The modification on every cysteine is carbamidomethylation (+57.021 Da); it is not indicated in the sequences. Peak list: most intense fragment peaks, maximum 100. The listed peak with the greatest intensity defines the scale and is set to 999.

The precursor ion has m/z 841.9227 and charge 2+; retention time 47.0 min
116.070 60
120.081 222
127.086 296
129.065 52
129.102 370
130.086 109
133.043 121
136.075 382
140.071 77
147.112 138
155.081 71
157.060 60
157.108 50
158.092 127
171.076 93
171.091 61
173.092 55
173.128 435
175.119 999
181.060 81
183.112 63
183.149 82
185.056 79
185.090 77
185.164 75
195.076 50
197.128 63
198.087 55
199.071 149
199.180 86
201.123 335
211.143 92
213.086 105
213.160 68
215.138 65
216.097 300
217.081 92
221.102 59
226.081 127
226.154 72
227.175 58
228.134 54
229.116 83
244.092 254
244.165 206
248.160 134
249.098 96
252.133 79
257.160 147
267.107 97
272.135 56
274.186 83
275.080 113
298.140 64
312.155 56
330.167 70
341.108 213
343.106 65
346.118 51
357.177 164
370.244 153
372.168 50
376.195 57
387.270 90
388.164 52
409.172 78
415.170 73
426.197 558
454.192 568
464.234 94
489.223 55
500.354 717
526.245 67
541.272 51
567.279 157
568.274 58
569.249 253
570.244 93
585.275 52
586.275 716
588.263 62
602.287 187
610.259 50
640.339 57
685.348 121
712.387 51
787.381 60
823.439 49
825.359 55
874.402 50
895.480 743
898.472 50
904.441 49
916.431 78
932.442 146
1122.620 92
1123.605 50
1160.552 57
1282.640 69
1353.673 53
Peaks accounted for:
mz,ion
175.119,y1
489.223,y4
586.275,y5
685.348,y6
895.480,y8
1282.640,y11
1353.673,y12
201.123,b2
330.167,b3
157.108,y1-H2O
158.092,y1-NH3
569.249,y5-NH3
183.112,b2-H2O
312.155,b3-H2O
173.128,a2
252.133,int(PGP)
346.118,int(ACN)
388.164,int(CNL)
133.043,imm. C(cam)
Assignment: TVEACNLPIVPGPCR (0.99)
Monoisotopic mass: 1681.8280 Da; Error: +1.7 ppm; Intensity explained: 31%; Cleavages seen: 8 of 14; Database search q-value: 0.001; From protein: Protein AMBP (AMBP, A0A6I9IF74); Protein positions: 283-297; Neutral mass: 1681.831 Da; Order taken from the database: T1-V2, C5-L7, P8-I9, G12-C14

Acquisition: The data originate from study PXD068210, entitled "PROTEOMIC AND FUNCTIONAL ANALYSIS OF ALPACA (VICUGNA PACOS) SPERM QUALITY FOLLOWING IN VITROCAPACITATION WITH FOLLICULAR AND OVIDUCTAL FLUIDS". Biological source: Vicugna pacos. Proteins were digested with trypsin. The spectra come from Q Exactive, and fragmentation was by HCD.